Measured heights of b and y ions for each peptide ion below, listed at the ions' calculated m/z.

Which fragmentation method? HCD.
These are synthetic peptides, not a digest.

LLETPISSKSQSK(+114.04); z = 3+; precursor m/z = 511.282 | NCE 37
picco 227.175: 56 "b2"
picco 261.156: 27 "y1"
picco 348.188: 28 "y2"
picco 356.218: 8 "b3"
picco 457.266: 6 "b4"
picco 476.246: 4 "y3"
picco 489.764: 2 "y8++"
picco 538.291: 22 "y9++"
picco 563.278: 17 "y4"
picco 588.815: 3 "y10++"
picco 691.373: 11 "y5"
picco 778.405: 21 "y6"
picco 865.437: 100 "y7"
picco 978.521: 23 "y8"
picco 1075.574: 24 "y9"

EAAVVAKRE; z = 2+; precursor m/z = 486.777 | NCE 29
picco 148.060: 1 "y1"
picco 201.087: 23 "b2"
picco 272.124: 91 "b3"
picco 301.685: 9 "y5++"
picco 304.162: 6 "y2"
picco 351.219: 21 "y6++"
picco 371.193: 36 "b4"
picco 386.737: 22 "y7++"
picco 413.251: 6 "b8++"
picco 422.256: 32 "y8++"
picco 432.257: 12 "y3"
picco 470.261: 7 "b5"
picco 503.294: 50 "y4"
picco 602.362: 100 "y5"
picco 701.430: 50 "y6"
picco 772.468: 18 "y7"
picco 843.505: 4 "y8"

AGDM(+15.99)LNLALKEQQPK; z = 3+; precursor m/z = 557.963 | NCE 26
picco 129.066: 14 "b2"
picco 147.113: 20 "y1"
picco 244.093: 15 "b3"
picco 244.166: 54 "y2"
picco 372.224: 9 "y3"
picco 391.128: 10 "b4"
picco 500.283: 26 "y4"
picco 504.212: 21 "b5"
picco 522.281: 7 "b10++"
picco 527.816: 5 "y9++"
picco 584.838: 20 "y10++"
picco 629.325: 100 "y5"
picco 641.380: 20 "y11++"
picco 714.898: 28 "y12++"
picco 763.388: 6 "b14++"
picco 772.411: 38 "y13++"
picco 800.922: 51 "y14++"
picco 1172.598: 4 "b11"